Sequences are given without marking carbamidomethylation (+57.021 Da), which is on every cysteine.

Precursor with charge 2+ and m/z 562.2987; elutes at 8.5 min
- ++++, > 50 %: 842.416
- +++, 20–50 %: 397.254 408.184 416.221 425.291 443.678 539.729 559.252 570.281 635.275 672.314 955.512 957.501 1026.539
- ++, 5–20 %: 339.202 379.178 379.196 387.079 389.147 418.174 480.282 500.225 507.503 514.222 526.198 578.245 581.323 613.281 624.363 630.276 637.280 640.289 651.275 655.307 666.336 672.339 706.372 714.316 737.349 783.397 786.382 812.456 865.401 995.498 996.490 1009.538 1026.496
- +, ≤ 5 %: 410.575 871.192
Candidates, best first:
#1 PALGIDCLHK 99%
Mods: only the fixed ones | Molecular formula: C49H82N14O14S | Calculated monoisotopic mass: 1122.5856 Da | Matched intensity: 28% | Bonds covered: 5 of 9 | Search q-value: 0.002 | Measured neutral mass: 1122.583 Da
Assignments: 842.416 -> y7, 1026.539 -> y9, 672.314 -> y5, 397.254 -> y3, 389.147 -> int IDC, 339.202 -> b4

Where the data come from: The sample analysed here came from Mus musculus. The study asks which proteins interact with or lie close to the radial spoke 3 protein CFAP91 in mouse testis and sperm. Testis lysates from wild-type mice and from Cfap91 knockout mice rescued with a CFAP91-BioID2-3xFLAG transgene were immunoprecipitated with anti-FLAG. Sperm from the same genotypes were biotin-labelled and streptavidin pull-downs were analysed by LC-MS/MS. Experimental condition: method: nanoLC-MS/MS, timsTOF Pro. Protein cleavage by trypsin.